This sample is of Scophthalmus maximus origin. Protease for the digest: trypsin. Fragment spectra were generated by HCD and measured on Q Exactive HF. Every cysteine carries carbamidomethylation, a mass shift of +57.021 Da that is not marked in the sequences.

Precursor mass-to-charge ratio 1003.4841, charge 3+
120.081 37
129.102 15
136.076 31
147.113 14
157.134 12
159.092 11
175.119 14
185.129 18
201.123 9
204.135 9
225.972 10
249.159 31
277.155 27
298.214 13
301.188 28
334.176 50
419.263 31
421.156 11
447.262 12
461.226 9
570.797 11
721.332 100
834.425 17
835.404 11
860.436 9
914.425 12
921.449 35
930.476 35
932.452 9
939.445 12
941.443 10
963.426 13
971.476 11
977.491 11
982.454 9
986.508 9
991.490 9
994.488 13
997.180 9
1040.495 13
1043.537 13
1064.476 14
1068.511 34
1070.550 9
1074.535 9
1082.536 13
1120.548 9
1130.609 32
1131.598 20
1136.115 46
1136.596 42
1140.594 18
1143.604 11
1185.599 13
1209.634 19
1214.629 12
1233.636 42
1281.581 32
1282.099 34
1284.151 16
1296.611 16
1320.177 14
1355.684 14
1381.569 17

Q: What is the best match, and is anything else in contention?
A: YLGIPGDKEYCITSDDLFSLPYCPGK, probability 90%

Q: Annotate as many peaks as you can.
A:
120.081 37 Imm-F
129.102 15 y1-H2O
136.076 31 Imm-Y
147.113 14 y1
157.134 12 unassigned
159.092 11 unassigned
175.119 14 unassigned
185.129 18 unassigned
201.123 9 unassigned
204.135 9 y2
225.972 10 unassigned
249.159 31 a2
277.155 27 b2
298.214 13 unassigned
301.188 28 y3
334.176 50 b3
419.263 31 a4
421.156 11 internal PYC
447.262 12 b4
461.226 9 y4
570.797 11 unassigned
721.332 100 y6
834.425 17 y7
835.404 11 unassigned
860.436 9 unassigned
914.425 12 b16++
921.449 35 y8
930.476 35 unassigned
932.452 9 unassigned
939.445 12 unassigned
941.443 10 unassigned
963.426 13 unassigned
971.476 11 unassigned
977.491 11 unassigned
982.454 9 unassigned
986.508 9 unassigned
991.490 9 unassigned
994.488 13 unassigned
997.180 9 unassigned
1040.495 13 unassigned
1043.537 13 unassigned
1064.476 14 unassigned
1068.511 34 y9
1070.550 9 unassigned
1074.535 9 unassigned
1082.536 13 unassigned
1120.548 9 unassigned
1130.609 32 unassigned
1131.598 20 unassigned
1136.115 46 unassigned
1136.596 42 unassigned
1140.594 18 unassigned
1143.604 11 unassigned
1185.599 13 unassigned
1209.634 19 unassigned
1214.629 12 unassigned
1233.636 42 unassigned
1281.581 32 y22++
1282.099 34 unassigned
1284.151 16 unassigned
1296.611 16 b11
1320.177 14 unassigned
1355.684 14 unassigned
1381.569 17 unassigned